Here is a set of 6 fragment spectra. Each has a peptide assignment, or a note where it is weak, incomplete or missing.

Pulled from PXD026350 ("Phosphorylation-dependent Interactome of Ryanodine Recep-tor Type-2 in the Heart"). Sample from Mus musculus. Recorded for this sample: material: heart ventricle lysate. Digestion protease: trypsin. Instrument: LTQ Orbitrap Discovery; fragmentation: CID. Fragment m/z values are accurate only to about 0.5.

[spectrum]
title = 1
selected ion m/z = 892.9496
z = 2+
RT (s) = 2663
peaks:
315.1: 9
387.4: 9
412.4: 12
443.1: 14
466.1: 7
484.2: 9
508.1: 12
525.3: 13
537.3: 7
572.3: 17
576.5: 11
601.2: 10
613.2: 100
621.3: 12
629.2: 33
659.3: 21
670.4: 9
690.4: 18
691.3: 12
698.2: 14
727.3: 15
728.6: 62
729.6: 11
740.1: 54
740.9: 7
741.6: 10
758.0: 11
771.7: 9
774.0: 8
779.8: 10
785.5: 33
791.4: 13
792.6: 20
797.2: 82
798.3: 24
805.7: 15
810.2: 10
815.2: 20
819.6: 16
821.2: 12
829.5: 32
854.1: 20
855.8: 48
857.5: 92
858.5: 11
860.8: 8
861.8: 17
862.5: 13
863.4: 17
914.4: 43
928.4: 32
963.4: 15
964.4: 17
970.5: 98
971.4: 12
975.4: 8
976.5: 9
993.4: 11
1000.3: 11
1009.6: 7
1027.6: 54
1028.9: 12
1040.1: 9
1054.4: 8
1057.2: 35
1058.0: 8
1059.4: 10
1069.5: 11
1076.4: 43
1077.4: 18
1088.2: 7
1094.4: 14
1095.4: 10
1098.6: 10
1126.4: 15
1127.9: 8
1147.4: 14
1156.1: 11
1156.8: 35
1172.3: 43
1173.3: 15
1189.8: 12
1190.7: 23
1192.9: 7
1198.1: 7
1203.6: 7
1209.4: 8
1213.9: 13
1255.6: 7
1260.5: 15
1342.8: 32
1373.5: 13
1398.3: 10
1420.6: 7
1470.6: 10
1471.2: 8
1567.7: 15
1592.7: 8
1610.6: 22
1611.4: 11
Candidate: TDSGAYILTATNPGGFAK at M+1
ID confidence: good
Elemental formula: C79H122N20O27
Residues whose order the peaks leave open: T1-D2, S3-Y6, P13-K18
Peak labels:
ion	m/z
y11	1076.4
y7	690.4
y11 13C	1077.4
y16	1567.7
y10	963.4
b11	1094.4
y9	862.5
y8	791.4
y12	1189.8
b10	993.4
y6	576.5
b11 13C	1095.4

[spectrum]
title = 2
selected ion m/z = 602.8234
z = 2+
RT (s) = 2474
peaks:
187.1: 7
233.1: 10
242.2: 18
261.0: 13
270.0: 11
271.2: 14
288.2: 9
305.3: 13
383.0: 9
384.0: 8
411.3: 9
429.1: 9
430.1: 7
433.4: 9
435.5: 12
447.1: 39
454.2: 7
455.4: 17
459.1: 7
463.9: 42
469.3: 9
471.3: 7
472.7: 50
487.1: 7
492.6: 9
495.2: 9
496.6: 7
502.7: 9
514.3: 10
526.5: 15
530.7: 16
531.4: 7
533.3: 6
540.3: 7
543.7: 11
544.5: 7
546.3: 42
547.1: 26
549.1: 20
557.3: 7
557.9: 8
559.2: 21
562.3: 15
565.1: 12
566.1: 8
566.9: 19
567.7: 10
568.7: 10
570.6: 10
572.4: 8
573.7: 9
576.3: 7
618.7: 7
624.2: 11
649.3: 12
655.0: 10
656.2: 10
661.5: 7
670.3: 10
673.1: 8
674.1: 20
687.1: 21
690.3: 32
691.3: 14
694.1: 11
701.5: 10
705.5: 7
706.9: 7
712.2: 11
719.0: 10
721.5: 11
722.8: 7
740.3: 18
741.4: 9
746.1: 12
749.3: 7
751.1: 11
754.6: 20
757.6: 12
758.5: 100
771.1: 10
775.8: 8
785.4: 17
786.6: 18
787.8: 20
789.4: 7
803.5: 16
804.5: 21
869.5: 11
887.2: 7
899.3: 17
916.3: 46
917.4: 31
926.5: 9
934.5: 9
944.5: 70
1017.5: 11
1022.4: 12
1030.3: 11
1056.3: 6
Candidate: IFE(+57.02)GANDILR
ID confidence: fair
Also possible: IFEGAND(+57.02)ILR, speculative
These differ only in where the modification sits.
Peak labels under the best match:
ion	m/z
y7	758.5
y8	944.5
y8^2+	472.7
y9^2+	546.3
y8-H2O^2+	463.9
b3	447.1
b7	804.5
y2-NH3	271.2
b2	261.0
y6	701.5
a2	233.1
y2	288.2
b3-H2O	429.1
b5-H2O	557.3

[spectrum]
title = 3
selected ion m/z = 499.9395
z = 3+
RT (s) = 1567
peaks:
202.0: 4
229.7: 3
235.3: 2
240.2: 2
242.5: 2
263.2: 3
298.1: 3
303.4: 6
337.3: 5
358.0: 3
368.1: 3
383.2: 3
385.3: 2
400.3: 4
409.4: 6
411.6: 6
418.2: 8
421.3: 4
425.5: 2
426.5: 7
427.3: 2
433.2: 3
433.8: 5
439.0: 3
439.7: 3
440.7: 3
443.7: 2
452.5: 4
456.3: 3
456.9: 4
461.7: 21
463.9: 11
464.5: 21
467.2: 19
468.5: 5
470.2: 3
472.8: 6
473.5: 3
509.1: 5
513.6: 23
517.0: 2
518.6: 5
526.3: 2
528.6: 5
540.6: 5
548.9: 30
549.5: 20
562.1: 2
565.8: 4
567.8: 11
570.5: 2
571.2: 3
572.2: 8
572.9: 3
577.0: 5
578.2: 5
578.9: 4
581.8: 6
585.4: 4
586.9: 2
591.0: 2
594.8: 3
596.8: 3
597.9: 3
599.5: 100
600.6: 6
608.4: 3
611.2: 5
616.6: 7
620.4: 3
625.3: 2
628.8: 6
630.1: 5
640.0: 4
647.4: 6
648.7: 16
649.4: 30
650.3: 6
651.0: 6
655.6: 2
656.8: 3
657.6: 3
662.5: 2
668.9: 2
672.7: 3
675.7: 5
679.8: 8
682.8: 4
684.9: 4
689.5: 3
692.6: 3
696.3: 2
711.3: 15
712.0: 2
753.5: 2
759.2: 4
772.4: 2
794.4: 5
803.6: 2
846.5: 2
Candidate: no confident match

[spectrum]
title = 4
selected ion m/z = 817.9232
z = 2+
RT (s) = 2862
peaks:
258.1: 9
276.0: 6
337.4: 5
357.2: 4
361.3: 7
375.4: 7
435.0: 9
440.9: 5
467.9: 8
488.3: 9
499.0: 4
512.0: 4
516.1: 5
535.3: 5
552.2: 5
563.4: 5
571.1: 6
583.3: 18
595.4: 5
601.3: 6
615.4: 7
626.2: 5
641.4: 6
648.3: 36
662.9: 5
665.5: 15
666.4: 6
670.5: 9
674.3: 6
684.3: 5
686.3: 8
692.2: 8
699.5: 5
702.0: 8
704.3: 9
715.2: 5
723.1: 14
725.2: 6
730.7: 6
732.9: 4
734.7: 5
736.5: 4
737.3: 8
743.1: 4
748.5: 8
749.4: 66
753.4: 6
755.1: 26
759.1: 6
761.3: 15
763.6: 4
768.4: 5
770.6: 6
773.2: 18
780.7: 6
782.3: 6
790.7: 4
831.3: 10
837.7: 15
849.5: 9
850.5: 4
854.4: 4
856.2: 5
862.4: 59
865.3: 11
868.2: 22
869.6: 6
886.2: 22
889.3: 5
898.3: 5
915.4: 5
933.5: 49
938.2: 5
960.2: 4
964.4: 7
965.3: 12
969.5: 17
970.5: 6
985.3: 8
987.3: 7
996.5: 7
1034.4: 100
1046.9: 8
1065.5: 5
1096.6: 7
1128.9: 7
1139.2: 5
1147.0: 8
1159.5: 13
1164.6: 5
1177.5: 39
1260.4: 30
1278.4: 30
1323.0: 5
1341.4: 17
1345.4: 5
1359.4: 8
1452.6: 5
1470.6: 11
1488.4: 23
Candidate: VGEATE(+14.02)TALTC(+57.02)LVEK
ID confidence: good
Elemental formula: C69H119N17O26S
Mass error: +5.2 ppm
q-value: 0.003
Residues whose order the peaks leave open: V1-A4
Peak labels:
ion	m/z
y9	1034.4
y6	749.4
y7	862.4
y8	933.5
y10	1177.5
y5	648.3
y11	1278.4
b12	1260.4
b8-H2O	755.1
b14	1488.4
b9	886.2
b9-H2O	868.2
b8	773.2
b6-H2O	583.3
b13-H2O	1341.4
b10-H2O	969.5
y10-H2O	1159.5
b14-H2O	1470.6
a3 or y2-H2O	258.1
y4	488.3
b13	1359.4
b10	987.3
b10-H2O 13C	970.5
b6	601.3
y2	276.0
b7-H2O	684.3
y8-H2O	915.4

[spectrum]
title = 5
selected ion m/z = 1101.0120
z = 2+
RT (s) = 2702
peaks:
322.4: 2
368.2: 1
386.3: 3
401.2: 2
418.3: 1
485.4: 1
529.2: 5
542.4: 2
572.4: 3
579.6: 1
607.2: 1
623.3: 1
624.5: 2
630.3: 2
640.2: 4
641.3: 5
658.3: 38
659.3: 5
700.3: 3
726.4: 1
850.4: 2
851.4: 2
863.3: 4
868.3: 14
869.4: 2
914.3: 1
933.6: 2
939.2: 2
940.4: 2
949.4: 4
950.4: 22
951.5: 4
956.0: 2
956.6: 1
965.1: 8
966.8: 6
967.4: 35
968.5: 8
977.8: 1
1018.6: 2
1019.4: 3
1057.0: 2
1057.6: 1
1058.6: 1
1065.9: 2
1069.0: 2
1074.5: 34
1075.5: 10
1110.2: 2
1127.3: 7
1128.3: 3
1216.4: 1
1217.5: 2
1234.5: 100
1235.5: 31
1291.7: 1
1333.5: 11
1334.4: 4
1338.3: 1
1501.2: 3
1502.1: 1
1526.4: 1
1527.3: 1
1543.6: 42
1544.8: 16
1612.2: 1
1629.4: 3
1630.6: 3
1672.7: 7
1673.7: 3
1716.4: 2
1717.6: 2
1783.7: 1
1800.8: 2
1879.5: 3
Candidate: (+57.02)-SQQQEPLVC(+57.02)PNYQSYFR
ID confidence: fair
Peak labels:
ion	m/z
y9	1234.5
y12	1543.6
b5	658.3
b8	967.4
y8	1074.5
y9 13C	1235.5
b8-NH3	950.4
y12 13C	1544.8
b7	868.3
y10	1333.5
y8 13C	1075.5
y15^2+	965.1
b8 13C	968.5
b9	1127.3
y13	1672.7
b5 13C	659.3
b4	529.2
b5-NH3	641.3
b8-NH3 13C	951.5
b5-H2O	640.2
y10 13C	1334.4
y6	863.3
b8-H2O	949.4
y4	572.4
b9 13C	1128.3
y5	700.3
y13 13C	1673.7
y9-NH3	1217.5
y14	1800.8
y15-H2O^2+	956.0
b7 13C	869.4
b7-H2O	850.4

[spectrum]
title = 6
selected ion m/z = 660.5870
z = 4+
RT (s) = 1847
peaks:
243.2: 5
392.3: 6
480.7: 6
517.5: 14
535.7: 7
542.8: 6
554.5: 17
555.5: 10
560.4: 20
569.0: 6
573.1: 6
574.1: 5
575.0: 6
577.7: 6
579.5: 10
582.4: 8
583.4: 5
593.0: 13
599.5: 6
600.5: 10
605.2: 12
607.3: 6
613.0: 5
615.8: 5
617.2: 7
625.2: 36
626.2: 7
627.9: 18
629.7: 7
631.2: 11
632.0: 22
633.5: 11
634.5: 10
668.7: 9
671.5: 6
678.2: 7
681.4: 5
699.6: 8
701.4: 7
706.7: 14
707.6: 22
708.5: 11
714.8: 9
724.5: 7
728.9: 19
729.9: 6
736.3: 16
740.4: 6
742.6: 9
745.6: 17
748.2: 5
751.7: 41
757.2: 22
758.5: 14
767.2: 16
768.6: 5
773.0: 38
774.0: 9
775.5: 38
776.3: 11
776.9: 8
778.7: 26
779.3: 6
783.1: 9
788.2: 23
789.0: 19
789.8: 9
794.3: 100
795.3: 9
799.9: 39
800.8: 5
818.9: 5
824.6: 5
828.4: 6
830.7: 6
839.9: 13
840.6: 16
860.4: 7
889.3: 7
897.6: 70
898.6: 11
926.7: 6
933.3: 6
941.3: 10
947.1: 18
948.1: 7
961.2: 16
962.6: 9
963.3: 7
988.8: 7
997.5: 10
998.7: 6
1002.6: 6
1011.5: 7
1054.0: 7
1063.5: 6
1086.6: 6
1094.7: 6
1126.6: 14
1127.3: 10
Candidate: (+57.02)-GKQTM(+15.99)QVDEHARPQTTLEQLQK
ID confidence: tentative
Also possible: GK(+57.02)QTM(+15.99)QVDEHARPQTTLEQLQK, speculative
These differ only in where the modification sits.
Peak labels under the best match:
ion	m/z
y15^2+	897.6
b19^3+	751.7
y20^3+	799.9
y13^2+	775.5
y19^3+	757.2
y16^2+	947.1
y13^3+	517.5
y6	758.5
y14^2+	839.9
b7-H2O	828.4
y11^2+	671.5
b2	243.2